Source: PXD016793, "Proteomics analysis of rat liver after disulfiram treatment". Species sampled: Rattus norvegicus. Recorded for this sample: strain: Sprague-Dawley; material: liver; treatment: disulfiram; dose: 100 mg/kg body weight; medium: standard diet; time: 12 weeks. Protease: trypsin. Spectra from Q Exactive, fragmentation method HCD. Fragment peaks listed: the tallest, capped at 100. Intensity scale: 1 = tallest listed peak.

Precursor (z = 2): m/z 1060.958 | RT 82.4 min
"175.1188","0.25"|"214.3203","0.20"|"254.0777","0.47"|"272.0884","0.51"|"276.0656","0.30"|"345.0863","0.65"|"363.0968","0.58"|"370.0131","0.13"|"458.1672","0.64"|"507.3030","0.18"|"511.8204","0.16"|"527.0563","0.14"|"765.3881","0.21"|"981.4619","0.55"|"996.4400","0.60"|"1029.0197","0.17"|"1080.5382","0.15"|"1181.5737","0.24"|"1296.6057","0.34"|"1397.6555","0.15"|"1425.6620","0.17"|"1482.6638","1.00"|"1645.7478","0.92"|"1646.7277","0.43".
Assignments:
y1 +R	175.1188
y4 +GKF	507.3030
y6 +EE	765.3881
y8 +TD	981.4619
y9 +V	1080.5382
y10 +T	1181.5737
y11 +D	1296.6057
y12 +E	1425.6620
y13 +G	1482.6638
y14 +Y	1645.7478
b2 +DC[+57.0215]	276.0656
b3 +S	363.0968
b3-H2O	345.0863
b4-H2O	458.1672
Matches:
- DC[+57.0215]SIYGEDTVTDEEGKFR - very strong
Formula: C88H133N23O36S
Explained intensity: 68%
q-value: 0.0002
From protein: Nodal modulator 1 (Nomo1, D3ZSA9)
Protein's organism: Rattus norvegicus
Stretches of unproven order: D1-C2, T11-D12, G15-F17